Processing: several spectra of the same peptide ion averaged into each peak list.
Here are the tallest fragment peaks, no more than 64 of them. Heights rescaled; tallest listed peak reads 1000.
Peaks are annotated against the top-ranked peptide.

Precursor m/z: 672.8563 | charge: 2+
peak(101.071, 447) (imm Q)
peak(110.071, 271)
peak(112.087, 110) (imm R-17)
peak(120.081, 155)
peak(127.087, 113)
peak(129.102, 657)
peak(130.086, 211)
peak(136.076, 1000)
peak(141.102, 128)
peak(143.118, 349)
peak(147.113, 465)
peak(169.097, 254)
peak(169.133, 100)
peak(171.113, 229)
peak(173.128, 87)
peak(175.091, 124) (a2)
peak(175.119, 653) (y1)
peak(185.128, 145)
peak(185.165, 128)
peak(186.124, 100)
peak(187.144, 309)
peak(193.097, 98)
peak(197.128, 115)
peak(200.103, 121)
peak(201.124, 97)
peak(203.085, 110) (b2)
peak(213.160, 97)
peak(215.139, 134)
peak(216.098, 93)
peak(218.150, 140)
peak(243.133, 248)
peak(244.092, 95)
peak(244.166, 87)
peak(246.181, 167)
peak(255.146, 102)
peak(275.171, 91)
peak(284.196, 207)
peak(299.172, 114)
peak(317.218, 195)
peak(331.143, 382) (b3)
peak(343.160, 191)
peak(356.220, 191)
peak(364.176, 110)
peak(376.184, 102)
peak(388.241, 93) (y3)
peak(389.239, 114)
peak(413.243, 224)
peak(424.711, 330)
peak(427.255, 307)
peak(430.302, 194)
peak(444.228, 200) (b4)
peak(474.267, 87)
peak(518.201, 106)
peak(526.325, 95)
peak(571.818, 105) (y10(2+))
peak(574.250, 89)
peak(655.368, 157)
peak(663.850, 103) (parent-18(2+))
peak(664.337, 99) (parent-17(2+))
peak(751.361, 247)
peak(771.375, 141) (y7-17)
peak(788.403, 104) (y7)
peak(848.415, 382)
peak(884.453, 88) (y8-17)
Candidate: AMQLIAEAEGRR [99%]
PTMs: none
Formula: C55H97N19O18S
Protein: Anthranilate synthase component 1 (trpE, P00895)
Protein positions: 434-445
Species: Escherichia coli
Order not fixed by the main ion series: A1-M2, A6-E9, G10-R11

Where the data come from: Sample species: Escherichia coli. Fragmented by HCD.